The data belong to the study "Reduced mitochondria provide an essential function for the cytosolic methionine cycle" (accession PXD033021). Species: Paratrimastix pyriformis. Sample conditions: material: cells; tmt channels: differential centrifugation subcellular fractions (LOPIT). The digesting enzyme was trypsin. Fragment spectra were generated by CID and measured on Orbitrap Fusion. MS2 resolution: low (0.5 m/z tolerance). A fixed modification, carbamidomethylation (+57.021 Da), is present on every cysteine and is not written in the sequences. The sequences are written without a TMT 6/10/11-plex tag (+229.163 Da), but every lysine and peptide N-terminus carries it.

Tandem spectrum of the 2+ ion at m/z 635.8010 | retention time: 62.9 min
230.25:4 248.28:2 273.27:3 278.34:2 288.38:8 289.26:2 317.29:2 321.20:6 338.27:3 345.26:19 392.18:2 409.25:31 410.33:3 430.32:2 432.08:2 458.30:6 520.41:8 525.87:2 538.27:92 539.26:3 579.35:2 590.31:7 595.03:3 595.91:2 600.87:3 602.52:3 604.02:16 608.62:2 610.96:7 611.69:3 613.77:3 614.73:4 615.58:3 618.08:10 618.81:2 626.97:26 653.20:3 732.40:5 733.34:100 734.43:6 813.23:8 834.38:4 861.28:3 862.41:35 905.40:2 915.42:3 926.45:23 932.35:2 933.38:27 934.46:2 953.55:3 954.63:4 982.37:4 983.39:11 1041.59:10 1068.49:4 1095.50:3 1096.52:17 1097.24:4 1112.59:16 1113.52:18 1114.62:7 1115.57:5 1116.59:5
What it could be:
1. DLCDEAYR [0.99]
Theoretical neutral mass: 1269.5862 Da
Precursor error: +0.9 ppm
Cleavages seen: 6 of 7
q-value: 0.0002
Fragment matches: 317.29 [a1], 321.20 [y2-NH3], 338.27 [y2], 345.26 [b1], 392.18 [y3-NH3], 409.25 [y3], 410.33 [y3 M+1], 430.32 [a2], 458.30 [b2], 538.27 [y4], 539.26 [y4 M+1], 590.31 [a3], 626.97 [prec-H2O(2+)], 733.34 [b4], 734.43 [b4 M+1], 834.38 [a5], 862.41 [b5], 915.42 [b6-H2O], 926.45 [y7], 933.38 [b6], 934.46 [b6 M+1], 1068.49 [a7], 1096.52 [b7]